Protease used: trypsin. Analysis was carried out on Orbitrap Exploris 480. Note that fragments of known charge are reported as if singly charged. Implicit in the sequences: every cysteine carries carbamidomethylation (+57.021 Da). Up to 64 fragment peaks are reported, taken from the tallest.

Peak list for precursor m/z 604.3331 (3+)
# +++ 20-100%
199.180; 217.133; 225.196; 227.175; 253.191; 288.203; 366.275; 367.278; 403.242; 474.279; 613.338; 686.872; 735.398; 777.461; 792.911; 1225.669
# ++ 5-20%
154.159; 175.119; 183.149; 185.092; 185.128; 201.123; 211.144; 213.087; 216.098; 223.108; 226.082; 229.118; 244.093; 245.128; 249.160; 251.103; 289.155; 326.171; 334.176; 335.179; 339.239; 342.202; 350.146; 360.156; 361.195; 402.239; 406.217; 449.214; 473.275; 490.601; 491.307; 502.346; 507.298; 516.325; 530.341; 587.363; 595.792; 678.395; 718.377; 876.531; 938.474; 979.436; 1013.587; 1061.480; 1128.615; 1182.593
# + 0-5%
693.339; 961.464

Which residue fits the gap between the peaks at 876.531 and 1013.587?
The distance between the peaks is 137.056, which fits the residue mass of histidine (H), 137.059.

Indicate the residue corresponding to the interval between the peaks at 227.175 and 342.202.
For a gap of 115.027, the match is aspartate (D), with residue mass 115.027.

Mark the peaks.
y1 (175.119) | y2 (288.203) | y5 (678.395) | y6 (777.461) | y7 (876.531) | y8 (1013.587) | y8^2 (507.298) | y9 (1128.615) | y10 (1225.669) | y10^2 (613.338) | y11^2 (686.872) | y12^2 (735.398) | y12^3 (490.601) | y13^2 (792.911) | b2 (227.175) | b3 (342.202) | a2 (199.180) | int DP-CO (185.092) | int LD-CO (201.123) | int DP (213.087) | int PF-CO (217.133) | int LD (229.118) | int PF (245.128) | int LDP (326.171) | int PDH (350.146) | int DPF (360.156) | int PDHV (449.214) | int PFPDHV (693.339)

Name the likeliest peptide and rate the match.
LLDPFPDHVVFKDLR
Estimated confidence: 99%
Other candidates: none close